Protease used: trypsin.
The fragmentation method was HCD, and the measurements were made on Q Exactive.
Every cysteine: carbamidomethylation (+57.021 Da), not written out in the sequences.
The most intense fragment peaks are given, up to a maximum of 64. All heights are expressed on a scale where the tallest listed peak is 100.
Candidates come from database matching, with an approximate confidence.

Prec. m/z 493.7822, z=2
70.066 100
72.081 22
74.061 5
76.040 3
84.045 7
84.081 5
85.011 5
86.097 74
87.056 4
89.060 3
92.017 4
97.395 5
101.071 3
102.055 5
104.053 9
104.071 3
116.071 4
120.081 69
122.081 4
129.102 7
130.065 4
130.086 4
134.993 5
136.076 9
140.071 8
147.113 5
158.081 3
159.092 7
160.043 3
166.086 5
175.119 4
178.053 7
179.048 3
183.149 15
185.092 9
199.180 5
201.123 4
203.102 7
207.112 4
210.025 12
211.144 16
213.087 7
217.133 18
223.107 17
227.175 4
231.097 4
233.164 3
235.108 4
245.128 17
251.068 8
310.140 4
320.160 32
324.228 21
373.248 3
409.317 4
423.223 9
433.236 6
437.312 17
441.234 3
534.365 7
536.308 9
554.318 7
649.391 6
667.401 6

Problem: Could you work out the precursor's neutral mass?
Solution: Applying (m/z − 1.00728) × 2 yields 985.550 Da.

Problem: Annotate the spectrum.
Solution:
| m/z | ion |
|---|---|
| 76.040 | y1 +G |
| 223.107 | y2 +F |
| 320.160 | y3 +P |
| 231.097 | b2 +ET |
| 441.234 | b4 +PI |
| 554.318 | b5 +L |
| 667.401 | b6 +L |
| 213.087 | b2-H2O |
| 310.140 | b3-H2O |
| 423.223 | b4-H2O |
| 536.308 | b5-H2O |
| 649.391 | b6-H2O |
| 102.055 | a1 |
| 203.102 | a2 |
| 183.149 | PI-CO internal |
| 199.180 | IL-CO internal |
| 211.144 | PI internal |
| 217.133 | PF-CO internal |
| 227.175 | IL internal |
| 245.128 | PF internal |
| 324.228 | PIL internal |
| 437.312 | PILL internal |
| 534.365 | PILLP internal |
| 70.066 | P immonium |
| 74.061 | T immonium |
| 84.045 | E-H2O immonium |
| 86.097 | L/I immonium |
| 120.081 | F immonium |

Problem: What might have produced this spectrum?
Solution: ETPILLPFG, 0.99

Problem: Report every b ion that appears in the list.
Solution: b2, b4, b5 and b6.

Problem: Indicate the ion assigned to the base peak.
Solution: That's P immonium at m/z 70.066, in other words the immonium ion of proline.

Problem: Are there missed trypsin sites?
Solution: Zero missed sites.

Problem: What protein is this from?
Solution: Cytochrome P450 (PLOB_00029971, A0ABN8NV54), residues 386 to 394; it is shared, with other genes numbering 3.